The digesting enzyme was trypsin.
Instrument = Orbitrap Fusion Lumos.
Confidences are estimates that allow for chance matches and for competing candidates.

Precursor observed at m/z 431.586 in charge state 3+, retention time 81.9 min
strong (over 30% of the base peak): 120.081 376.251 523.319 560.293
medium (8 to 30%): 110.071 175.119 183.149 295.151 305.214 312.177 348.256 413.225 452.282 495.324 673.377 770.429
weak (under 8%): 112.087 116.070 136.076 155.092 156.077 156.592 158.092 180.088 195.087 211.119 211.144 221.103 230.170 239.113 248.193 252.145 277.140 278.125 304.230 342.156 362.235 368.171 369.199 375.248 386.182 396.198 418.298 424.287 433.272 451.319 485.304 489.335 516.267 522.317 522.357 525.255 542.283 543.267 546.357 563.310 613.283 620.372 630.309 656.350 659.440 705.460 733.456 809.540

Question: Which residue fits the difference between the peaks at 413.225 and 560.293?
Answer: The spacing of 147.068 matches phenylalanine (F), whose residue mass is 147.068.

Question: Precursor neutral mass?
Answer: The calculation (m/z − 1.00728) × 3 returns 1291.736 Da.

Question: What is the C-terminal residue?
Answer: It is arginine (R).

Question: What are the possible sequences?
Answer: {"[+304.2071]-AFPLFTHR": "99%"}

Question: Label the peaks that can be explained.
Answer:
523.319: b2+
376.251: b1+
120.081: immonium F
560.293: y4+
175.119: y1+
495.324: a2+
673.377: y5+
413.225: y3+
348.256: a1+
305.214: intact tag
110.071: immonium H
295.151: y2-NH3+
312.177: y2+
183.149: internal PL-CO
770.429: y6+
239.113: internal TH
396.198: y3-NH3+
543.267: y4-NH3+
158.092: y1-NH3+
542.283: y4-H2O+
733.456: b4+
211.144: internal PL
705.460: a4+
656.350: y5-NH3+
386.182: internal FTH
368.171: internal FTH-H2O
620.372: b3+
211.119: internal TH-CO
156.592: y2++
112.087: immonium R-NH3
221.103: internal TH-H2O

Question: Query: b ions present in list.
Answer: b1, b2, b3 and b4.